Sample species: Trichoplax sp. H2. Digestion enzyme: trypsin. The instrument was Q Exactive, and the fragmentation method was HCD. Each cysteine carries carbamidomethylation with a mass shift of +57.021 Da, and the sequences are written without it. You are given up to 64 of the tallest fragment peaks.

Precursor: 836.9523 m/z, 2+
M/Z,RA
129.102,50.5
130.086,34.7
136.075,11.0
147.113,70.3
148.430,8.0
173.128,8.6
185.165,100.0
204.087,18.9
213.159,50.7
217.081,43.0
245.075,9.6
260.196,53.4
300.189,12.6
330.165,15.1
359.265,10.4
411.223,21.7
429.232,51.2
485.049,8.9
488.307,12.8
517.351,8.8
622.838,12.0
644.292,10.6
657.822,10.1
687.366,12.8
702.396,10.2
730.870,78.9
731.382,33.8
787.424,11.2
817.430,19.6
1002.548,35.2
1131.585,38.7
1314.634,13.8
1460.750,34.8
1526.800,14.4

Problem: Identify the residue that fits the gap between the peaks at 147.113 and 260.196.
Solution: With a residue mass of 113.084, leucine or isoleucine (L/I) matches the gap of 113.083.

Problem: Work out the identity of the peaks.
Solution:
y1 +K	147.113
y2 +I	260.196
y3 +V	359.265
y4 +E	488.307
y6 +VD	702.396
y7 +D	817.430
y9 +GK	1002.548
y10 +E	1131.585
y11^2+ +L	622.838
y12^2+ +E	687.366
y13 +S	1460.750
y13^2+	730.870
y14^2+ +I	787.424
b2 +VI	213.159
b3 +S	300.189
b4 +E	429.232
b12	1314.634
b12^2+	657.822
b14 +VI	1526.800
y1-H2O	129.102
y1-NH3	130.086
b4-H2O	411.223
a2	185.165
internal SE	217.081
internal DE	245.075
internal ISE	330.165

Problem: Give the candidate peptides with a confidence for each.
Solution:
  VISELEGKDVDEVIK [firm, 99%]

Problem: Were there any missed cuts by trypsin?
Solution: Missed cleavage count: 1; located after K8.